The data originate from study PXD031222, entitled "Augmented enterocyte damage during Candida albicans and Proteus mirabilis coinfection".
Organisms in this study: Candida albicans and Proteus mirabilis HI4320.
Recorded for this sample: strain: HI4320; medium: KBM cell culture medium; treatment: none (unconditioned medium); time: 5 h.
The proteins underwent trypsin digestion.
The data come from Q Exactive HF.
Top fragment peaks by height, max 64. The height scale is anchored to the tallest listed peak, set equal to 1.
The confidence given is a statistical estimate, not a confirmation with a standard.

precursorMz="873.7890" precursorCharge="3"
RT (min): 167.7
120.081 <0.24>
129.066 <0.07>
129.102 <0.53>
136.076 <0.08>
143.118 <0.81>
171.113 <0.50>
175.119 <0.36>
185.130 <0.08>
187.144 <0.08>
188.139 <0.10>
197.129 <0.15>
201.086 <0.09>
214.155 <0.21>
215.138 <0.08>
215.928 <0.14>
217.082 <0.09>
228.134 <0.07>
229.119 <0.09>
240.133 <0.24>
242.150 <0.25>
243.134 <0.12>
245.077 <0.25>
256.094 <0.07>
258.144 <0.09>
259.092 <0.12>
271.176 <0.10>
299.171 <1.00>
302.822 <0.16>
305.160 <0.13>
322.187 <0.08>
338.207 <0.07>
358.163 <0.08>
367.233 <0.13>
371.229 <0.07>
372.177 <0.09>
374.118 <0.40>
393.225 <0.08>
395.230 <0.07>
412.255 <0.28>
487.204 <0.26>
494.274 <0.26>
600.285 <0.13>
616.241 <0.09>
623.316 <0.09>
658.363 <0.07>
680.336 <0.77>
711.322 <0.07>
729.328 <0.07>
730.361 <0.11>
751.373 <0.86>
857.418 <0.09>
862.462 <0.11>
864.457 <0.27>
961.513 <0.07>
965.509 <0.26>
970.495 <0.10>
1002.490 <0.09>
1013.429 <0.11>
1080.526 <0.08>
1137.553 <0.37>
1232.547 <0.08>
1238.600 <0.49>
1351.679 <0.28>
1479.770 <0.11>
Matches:
1. GLQLLDEELEKLTGDTLAGETAFR, 99%
Modified residues: none | Intensity explained: 80% | Cleavages seen: 17 of 23 | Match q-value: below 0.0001 | Species: Proteus mirabilis | Precursor neutral mass: 2618.345 Da | Order not shown by the fragments: G1-L2, L5-E10
Marked peaks:
120.081 imm F
129.066 internal AG
143.118 a2
171.113 b2
175.119 y1
185.130 internal LA
187.144 internal LT-CO
197.129 internal LT-H2O
214.155 internal LQ-CO
215.138 internal LT
217.082 internal DT
229.119 internal LD
240.133 internal EK-H2O
242.150 internal LQ
243.134 internal EL
245.077 internal DE
258.144 internal EK
259.092 internal EE
271.176 a3
299.171 b3
305.160 y2-NH3
322.187 y2
358.163 internal LDE
371.229 internal LEK
372.177 internal EEL
374.118 internal DEE
393.225 y3
395.230 b4-NH3
412.255 b4
487.204 internal LDEE
494.274 y4
623.316 y5
680.336 y6
751.373 y7
864.457 y8
961.513 b18-H2O^2
965.509 y9
1080.526 y10
1137.553 y11
1238.600 y12
1351.679 y13
1479.770 y14